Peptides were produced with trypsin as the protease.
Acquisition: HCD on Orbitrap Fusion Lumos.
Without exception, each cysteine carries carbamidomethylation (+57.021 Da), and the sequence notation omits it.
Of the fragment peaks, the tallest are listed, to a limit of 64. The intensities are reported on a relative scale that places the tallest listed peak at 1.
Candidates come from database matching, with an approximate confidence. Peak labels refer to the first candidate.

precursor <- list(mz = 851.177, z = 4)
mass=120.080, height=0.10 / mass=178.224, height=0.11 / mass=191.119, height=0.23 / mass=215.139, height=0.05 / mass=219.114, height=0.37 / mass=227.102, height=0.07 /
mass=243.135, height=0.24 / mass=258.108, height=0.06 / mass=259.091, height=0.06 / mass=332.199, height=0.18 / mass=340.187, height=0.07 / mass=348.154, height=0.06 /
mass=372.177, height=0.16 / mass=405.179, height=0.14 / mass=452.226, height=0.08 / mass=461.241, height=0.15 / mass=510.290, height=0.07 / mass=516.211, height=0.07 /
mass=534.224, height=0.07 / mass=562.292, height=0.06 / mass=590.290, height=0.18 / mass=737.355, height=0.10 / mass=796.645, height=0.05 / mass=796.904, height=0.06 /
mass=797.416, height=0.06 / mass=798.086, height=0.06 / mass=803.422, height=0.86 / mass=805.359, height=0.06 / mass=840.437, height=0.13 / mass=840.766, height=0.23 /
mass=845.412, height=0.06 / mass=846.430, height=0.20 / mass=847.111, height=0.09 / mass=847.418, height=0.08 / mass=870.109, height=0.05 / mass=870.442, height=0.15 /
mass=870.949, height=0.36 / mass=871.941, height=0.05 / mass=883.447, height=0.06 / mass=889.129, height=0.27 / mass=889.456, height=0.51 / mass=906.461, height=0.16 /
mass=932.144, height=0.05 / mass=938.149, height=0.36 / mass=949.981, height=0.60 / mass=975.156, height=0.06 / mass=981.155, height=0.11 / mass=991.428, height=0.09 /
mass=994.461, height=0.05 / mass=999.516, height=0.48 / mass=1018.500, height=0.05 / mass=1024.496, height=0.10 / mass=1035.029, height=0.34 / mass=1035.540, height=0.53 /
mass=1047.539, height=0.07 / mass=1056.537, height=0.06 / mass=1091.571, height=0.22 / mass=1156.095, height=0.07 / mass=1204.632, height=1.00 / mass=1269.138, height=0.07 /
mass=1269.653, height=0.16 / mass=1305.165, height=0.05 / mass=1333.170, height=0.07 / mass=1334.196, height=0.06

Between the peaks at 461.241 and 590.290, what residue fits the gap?
Gap of 129.049 observed, consistent with residue mass 129.043 for glutamate (E).

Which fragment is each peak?
452.226 (y3); 805.359 (y6); 991.428 (y8); 870.949 (y15(2+)); 906.461 (y16(2+)); 949.981 (y17(2+)); 999.516 (y18(2+)); 1035.029 (y19(2+)); 1091.571 (y20(2+)); 1156.095 (y21(2+)); 1204.632 (y22(2+)); 803.422 (y22(3+)); 1269.138 (y23(2+)); 846.430 (y23(3+)); 870.109 (y24(3+)); 1333.170 (y25(2+)); 889.129 (y25(3+)); 938.149 (y26(3+)); 981.155 (y27(3+)); 219.114 (b2); 332.199 (b3); 461.241 (b4); 590.290 (b5); 737.355 (b6); 994.461 (b9); 191.119 (a2); 562.292 (a5); 215.139 (internal LE-CO); 227.102 (internal EP); 243.135 (internal LE); 258.108 (internal GAE); 259.091 (internal EE); 340.187 (internal PEL); 372.177 (internal LEE); 405.179 (internal EFGA); 120.080 (imm. F); 870.442 (y24(3+)+i); 889.456 (y25(3+)+i); 1035.540 (y19(2+)+i)

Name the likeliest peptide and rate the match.
AFLEEFGAEPELAVSAPGRVNLIGEHTDYNR
P(correct): 99%